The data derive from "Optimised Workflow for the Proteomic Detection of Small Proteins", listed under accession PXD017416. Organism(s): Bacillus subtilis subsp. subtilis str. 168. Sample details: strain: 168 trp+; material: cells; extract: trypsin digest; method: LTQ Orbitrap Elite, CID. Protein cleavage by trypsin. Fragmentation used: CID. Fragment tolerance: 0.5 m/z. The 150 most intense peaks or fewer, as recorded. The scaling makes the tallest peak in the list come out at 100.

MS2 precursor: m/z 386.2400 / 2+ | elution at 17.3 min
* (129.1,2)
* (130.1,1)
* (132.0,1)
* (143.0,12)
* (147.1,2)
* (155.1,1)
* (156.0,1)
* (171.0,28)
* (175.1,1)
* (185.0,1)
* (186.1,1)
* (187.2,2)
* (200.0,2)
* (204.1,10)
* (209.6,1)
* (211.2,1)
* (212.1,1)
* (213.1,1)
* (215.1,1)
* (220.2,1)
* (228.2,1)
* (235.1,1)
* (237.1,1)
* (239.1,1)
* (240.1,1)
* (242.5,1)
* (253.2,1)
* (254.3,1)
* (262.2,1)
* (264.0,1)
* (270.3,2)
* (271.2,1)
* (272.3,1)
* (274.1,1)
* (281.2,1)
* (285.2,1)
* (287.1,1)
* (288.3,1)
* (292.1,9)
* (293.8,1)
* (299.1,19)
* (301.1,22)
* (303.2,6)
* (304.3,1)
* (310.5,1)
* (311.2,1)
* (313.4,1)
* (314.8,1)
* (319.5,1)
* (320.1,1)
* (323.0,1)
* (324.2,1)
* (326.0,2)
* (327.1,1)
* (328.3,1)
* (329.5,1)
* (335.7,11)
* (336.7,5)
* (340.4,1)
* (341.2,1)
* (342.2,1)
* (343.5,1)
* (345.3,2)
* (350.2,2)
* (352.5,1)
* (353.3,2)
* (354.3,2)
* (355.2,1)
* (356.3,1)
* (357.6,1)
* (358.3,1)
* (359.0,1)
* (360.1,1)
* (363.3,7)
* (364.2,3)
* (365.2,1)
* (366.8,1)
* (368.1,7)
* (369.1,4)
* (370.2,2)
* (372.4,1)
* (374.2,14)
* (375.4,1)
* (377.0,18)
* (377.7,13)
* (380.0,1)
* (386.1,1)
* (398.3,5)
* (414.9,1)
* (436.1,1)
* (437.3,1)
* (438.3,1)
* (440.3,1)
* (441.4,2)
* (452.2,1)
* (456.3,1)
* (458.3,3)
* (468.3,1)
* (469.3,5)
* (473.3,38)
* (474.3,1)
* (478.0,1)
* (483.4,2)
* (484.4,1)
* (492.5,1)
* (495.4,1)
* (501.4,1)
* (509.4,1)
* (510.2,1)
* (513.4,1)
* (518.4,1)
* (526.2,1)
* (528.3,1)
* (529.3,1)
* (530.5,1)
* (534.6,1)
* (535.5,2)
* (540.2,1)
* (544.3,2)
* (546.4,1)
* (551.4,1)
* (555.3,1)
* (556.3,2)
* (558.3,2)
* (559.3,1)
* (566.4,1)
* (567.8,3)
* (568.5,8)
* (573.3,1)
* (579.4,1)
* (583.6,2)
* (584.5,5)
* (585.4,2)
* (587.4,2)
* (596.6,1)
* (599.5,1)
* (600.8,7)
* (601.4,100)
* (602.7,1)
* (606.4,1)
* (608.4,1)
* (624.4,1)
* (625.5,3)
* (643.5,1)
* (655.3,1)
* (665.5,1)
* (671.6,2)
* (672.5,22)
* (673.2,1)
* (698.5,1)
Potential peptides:
- VAQVAVGK (very strong)
Modified residues: none
Precursor mass error: +0.5 ppm
Explained intensity: 59%
Backbone bonds with an ion: 7 of 7
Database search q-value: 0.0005
From protein: UDP-glucose 4-epimerase (galE, P55180)
Position in protein: 203-210
Protein's organism: Bacillus subtilis
Precursor neutral mass: 770.465 Da
Termini: one end was not made by the enzyme
Stretches of unproven order: none
Assignments: 129.1: y1-H2O | 143.0: a2 | 147.1: y1 | 171.0: b2 | 204.1: y2 | 299.1: b3 | 301.1: y6++ | 303.2: y3 | 374.2: y4 | 375.4: y4 isotope | 398.3: b4 | 469.3: b5 | 473.3: y5 | 474.3: y5 isotope | 568.5: b6 | 601.4: y6 | 625.5: b7 | 672.5: y7